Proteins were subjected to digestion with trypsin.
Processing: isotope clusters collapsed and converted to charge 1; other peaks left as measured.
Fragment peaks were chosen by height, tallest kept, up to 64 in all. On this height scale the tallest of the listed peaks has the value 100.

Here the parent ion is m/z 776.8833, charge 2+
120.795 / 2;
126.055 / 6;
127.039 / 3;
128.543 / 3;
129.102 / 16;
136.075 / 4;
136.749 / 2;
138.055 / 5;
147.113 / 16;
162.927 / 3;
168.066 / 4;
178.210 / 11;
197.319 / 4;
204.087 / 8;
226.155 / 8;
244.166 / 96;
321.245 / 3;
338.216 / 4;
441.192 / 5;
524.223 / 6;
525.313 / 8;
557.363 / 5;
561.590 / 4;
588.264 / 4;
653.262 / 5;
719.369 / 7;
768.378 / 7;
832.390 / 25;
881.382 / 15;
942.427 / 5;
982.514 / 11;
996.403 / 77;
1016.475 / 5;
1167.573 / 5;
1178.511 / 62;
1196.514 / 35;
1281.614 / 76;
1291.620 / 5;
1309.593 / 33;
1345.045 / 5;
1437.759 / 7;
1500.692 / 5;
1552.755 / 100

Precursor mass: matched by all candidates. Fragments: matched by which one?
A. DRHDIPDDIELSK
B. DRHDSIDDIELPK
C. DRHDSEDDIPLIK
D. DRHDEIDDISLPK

D.

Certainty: 99%
Ion assignments: 129.102 (y1-H2O) | 147.113 (y1) | 226.155 (y2-H2O) | 244.166 (y2) | 441.192 (b7²⁺) | 524.223 (b4) | 557.363 (y5) | 653.262 (b5) | 719.369 (y12²⁺) | 768.378 (prec-NH3²⁺) | 881.382 (b7) | 996.403 (b8) | 1178.511 (b10-H2O) | 1196.514 (b10) | 1281.614 (y11) | 1309.593 (b11) | 1552.755 (prec)